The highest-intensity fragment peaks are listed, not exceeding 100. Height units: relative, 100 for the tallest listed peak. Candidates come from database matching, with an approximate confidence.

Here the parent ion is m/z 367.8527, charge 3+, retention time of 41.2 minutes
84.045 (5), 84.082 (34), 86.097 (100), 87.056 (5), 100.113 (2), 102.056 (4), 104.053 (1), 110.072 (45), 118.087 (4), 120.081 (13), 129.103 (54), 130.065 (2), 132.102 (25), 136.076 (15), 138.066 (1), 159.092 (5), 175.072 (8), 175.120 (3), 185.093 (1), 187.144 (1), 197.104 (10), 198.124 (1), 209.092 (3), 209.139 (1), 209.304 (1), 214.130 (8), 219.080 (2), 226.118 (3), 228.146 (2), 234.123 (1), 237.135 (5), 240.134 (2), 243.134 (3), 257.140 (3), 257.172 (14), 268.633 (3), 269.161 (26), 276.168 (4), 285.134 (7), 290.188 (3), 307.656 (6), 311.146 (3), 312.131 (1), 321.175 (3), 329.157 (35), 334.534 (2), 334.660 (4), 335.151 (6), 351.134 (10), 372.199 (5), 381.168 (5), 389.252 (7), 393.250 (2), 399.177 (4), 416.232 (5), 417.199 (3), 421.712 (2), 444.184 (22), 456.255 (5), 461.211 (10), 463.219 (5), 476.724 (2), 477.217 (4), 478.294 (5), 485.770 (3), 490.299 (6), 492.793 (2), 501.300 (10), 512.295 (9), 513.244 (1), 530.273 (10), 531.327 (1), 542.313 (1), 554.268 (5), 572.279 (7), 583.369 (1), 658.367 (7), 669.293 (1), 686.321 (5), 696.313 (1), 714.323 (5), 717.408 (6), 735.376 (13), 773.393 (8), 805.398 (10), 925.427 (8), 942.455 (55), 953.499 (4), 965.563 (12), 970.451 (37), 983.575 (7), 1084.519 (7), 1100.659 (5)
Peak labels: 132.10: y1; 269.16: y2; 416.23: y3; 530.27: y4; 658.37: y5; 773.39: y6; 214.13: b2; 329.16: b3; 444.18: b4; 572.28: b5; 686.32: b6; 417.20: b7 2+; 970.45: b8; 513.24: y4-NH3; 321.18: y5-NH3 2+; 197.10: b2-NH3; 311.15: b3-H2O; 312.13: b3-NH3; 554.27: b5-H2O; 669.29: b6-NH3; 334.66: b6-H2O 2+; 335.15: b6-NH3 2+; 476.72: b8-H2O 2+; 477.22: b8-NH3 2+; 942.46: a8; 257.14: internal-FH-CO; 285.13: internal-FH; 399.18: internal-NFH; 84.08: imm(K-NH3); 86.10: imm(L/I); 87.06: imm(N); 110.07: imm(H); 120.08: imm(F)
Top candidate: GRDDKNFHL (confidence 99%)
Modifications: none; Calculated mass: 1100.5363 Da; Bonds covered: 7 of 8; Protein's organism: Homo sapiens; Neutral mass: 1100.536 Da; Order not fixed by the main ion series: G1-R2

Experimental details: Sample source (organism): Homo sapiens. Sample conditions: material: lung tumor tissue; clinical group: non-small cell lung carcinoma; extract: MHC class I immunoprecipitation (W6/32), eluted peptides. Enzyme: none (no digestion step). Instrument = orbitrap.